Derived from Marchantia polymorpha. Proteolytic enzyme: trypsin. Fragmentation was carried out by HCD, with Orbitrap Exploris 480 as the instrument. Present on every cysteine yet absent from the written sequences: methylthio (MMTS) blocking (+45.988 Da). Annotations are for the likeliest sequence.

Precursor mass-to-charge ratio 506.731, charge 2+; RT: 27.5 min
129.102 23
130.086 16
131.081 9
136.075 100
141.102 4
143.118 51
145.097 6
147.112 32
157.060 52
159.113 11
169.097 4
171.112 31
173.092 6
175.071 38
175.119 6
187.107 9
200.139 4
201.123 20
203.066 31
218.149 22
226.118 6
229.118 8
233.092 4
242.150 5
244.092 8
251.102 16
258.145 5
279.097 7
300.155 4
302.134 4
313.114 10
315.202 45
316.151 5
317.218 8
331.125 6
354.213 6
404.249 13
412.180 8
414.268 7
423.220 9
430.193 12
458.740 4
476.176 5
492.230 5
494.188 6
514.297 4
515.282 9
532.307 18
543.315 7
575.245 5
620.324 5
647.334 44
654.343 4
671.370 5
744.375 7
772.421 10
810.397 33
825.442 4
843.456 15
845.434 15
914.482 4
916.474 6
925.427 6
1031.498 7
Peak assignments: 147.112 is y1 | 218.149 is y2 | 317.218 is y3 | 404.249 is y4 | 532.307 is y5 | 647.334 is y6 | 810.397 is y7 | 925.427 is y8 | 203.066 is b2 | 129.102 is y1-18 | 130.086 is y1-17 | 200.139 is y2-18 | 201.123 is y2-17 | 514.297 is y5-18 | 515.282 is y5-17 | 258.145 is y5-17^2+ | 175.071 is a2 | 143.118 is internal VA-28 | 171.112 is internal VA | 244.092 is internal DQ | 251.102 is internal DY-28 | 279.097 is internal DY | 313.114 is internal DQS-18 | 331.125 is internal DQS | 430.193 is internal DQSV | 494.188 is internal YDQS | 136.075 is immonium Y
Leading candidate: SDYDQSVAK
P(correct): 99%
Explained intensity: 64% | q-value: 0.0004 | Measured neutral mass: 1011.447 Da | Order not fixed by the main ion series: none
Another precursor seems to contribute: VSDIADAPQKSEEK (3+, m/z 506.25): 187.107 is b2 | 302.134 is b3 | 492.230 is y4 | 620.324 is y5 | 845.434 is y7 | 916.474 is y8 | 1031.498 is y9